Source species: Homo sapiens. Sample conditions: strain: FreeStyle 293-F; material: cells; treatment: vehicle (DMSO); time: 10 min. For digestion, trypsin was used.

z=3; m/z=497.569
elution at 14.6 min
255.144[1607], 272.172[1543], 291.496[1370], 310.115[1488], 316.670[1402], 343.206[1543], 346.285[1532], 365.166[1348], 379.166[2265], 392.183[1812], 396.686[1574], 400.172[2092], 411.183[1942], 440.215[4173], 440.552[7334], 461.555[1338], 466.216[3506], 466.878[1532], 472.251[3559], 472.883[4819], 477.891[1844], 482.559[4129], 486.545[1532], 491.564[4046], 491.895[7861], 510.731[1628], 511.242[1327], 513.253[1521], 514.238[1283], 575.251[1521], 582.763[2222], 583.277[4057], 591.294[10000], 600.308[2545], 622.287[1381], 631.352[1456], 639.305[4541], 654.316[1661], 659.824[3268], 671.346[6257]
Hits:
* (cam)-DHRPPC(cam)AQEAPR: leaning
* D(cam)HRPPC(cam)AQEAPR: doubtful
* DH(cam)RPPC(cam)AQEAPR: doubtful
Matched peaks for the leading candidate: 255.144 -> y2-NH3, 272.172 -> y2, 310.115 -> b2, 343.206 -> y3, 466.216 -> b3, 472.251 -> y4, 491.564 -> prec-H2O^3, 491.895 -> prec-NH3^3, 511.242 -> internal RPPC(cam), 583.277 -> y5-NH3, 591.294 -> y10^2, 600.308 -> y5, 654.316 -> y6-NH3, 659.824 -> y11^2, 671.346 -> y6